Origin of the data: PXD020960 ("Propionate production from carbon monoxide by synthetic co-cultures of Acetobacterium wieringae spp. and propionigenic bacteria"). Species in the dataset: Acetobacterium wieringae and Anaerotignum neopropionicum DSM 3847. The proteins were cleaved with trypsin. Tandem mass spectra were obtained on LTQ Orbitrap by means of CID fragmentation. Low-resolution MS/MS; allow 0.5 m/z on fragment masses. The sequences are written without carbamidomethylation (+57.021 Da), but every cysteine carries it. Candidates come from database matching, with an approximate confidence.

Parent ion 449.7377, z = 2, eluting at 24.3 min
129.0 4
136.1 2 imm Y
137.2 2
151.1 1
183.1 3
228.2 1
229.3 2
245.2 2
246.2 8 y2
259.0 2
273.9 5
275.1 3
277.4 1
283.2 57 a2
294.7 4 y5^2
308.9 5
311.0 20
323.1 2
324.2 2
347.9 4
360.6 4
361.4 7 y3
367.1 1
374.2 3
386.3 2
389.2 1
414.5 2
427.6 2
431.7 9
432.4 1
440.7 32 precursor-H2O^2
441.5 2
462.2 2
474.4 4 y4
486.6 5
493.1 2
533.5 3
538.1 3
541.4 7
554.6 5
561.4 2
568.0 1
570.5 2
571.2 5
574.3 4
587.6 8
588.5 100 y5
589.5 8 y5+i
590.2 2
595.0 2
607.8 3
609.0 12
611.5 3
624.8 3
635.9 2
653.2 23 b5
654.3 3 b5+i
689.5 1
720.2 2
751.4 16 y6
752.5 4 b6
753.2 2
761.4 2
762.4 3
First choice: FYNIDVK [0.99]
PTMs: none
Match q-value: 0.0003
Protein: Bifunctional protein FolD (folD, A0A1F2PEK7)
Location: 152-158
Precursor neutral mass: 897.461 Da